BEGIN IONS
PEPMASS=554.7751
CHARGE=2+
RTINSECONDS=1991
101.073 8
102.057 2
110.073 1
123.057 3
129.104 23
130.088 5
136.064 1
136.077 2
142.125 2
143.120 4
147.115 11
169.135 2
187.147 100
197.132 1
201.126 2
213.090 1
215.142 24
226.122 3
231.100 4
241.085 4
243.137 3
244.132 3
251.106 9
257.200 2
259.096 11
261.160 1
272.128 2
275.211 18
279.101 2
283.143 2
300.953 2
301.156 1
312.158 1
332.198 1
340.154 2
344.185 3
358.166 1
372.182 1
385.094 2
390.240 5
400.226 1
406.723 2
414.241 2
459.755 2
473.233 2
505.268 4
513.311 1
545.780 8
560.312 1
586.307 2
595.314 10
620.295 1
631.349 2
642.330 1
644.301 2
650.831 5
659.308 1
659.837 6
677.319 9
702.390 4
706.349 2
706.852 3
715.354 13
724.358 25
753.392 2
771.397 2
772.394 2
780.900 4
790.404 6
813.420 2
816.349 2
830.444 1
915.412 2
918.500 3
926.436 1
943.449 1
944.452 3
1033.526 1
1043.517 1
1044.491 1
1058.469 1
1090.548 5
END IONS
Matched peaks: {"y1 +K": 147.115, "y2 +N": 261.160, "y3 +A": 332.198, "y5 +DL": 560.312, "y6 +A": 631.349, "y7 +A": 702.390, "y8 +Q": 830.444, "b2 +DY": 279.101, "y1-H2O": 129.104, "y1-NH3": 130.088, "y2-NH3": 244.132, "y8-NH3": 813.420, "y8-H2O^2": 406.723, "a2": 251.106, "immonium Q": 101.073, "immonium Y": 136.077}
Potential peptides:
1) DYQAADLANK, 90%
Modifications: none; Calculated mass: 1107.5197 Da; Precursor mass error: +14.4 ppm; Share of listed intensity explained: 18%; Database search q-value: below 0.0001; Measured neutral mass: 1107.536 Da
Likely interfering peptide: TLEEVGDKLGDDDKK, charge 3, m/z 554.62; its peaks: b2 215.142, y2 275.211, b3 344.185, y3 390.240, b4 473.233, y4 505.268, y5 620.295, y6 677.319, y7 790.404, y8 918.500, y9 1033.526, y10 1090.548

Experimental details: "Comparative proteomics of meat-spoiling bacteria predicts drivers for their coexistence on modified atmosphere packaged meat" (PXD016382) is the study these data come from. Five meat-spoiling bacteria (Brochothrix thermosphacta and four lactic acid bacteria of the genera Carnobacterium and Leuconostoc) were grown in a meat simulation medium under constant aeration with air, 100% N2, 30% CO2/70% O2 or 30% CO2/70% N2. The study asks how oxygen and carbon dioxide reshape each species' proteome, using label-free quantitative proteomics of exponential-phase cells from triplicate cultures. The protein sample was treated with trypsin for digestion. The measurements used Q Exactive HF-X as the mass spectrometer and HCD for fragmentation.